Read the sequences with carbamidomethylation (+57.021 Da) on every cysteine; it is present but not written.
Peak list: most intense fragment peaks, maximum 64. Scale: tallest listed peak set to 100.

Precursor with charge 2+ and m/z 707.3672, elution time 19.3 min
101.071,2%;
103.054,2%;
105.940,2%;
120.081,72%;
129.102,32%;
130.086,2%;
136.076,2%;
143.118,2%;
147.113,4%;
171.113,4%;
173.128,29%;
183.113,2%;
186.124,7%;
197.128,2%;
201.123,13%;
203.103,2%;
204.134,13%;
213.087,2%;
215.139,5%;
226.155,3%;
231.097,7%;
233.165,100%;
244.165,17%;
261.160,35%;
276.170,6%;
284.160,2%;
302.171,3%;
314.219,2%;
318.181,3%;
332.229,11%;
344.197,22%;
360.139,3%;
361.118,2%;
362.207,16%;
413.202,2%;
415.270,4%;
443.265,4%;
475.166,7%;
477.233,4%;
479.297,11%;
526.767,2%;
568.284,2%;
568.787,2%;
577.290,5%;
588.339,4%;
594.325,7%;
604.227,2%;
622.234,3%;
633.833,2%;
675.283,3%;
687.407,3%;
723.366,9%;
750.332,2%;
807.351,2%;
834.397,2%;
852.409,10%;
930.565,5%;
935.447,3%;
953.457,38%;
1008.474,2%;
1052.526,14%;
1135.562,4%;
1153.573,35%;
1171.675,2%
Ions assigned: 120.081 imm. F | 129.102 y1-H2O | 130.086 y1-NH3 | 147.113 y1 | 173.128 int(TV-CO) | 183.113 int(TV-H2O) | 186.124 y2-H2O | 197.128 int(IT-H2O) | 201.123 int(TV) | 203.103 int(TE-CO) | 204.134 y2 | 213.087 int(TE-H2O) | 215.139 int(IT) | 231.097 int(TE) | 233.165 a2 | 261.160 b2 | 276.170 int(FK) | 284.160 int(TVT-H2O) | 302.171 int(TVT) | 314.219 y3-H2O | 332.229 y3 | 344.197 b3-H2O | 360.139 int(TEQ[+0.9840]) | 362.207 b3 | 443.265 b4-H2O | 475.166 int(TEQ[+0.9840]D) | 477.233 y8²⁺ | 479.297 y4 | 526.767 y9²⁺ | 568.284 y10-H2O²⁺ | 568.787 y10-H2O²⁺ isotope | 577.290 y10²⁺ | 594.325 y5 | 633.833 y11²⁺ | 723.366 y6 | 834.397 y7-H2O | 852.409 y7 | 953.457 y8 | 1052.526 y9 | 1135.562 y10-H2O | 1153.573 y10
Top hit: FITVTEQ[+0.9840]DFKGK - 0.99
Modifications: deamidation on Q7; Molecular formula: C65H100N14O21; Calculated monoisotopic mass: 1412.7187 Da; Precursor error: +0.8 ppm; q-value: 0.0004; Protein match: Alkyl hydroperoxide reductase C (Cthe_1965, A3DGV4); Position in protein: 21-32; Taxon: Acetivibrio thermocellus; Observed mass: 1412.720 Da; Residues the ladder does not order: none

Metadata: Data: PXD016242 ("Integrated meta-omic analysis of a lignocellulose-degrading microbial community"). Conditions of this sample: organism: SEM1b microbial consortium (Ruminiclostridium thermocellum, Coprothermobacter proteolyticus, Methanothermobacter thermautotrophicus and others); material: cells from culture; medium: spruce cellulose medium; time: 13 h. enzyme=trypsin. The peptide ions were fragmented by HCD; the mass spectrometer was Q Exactive.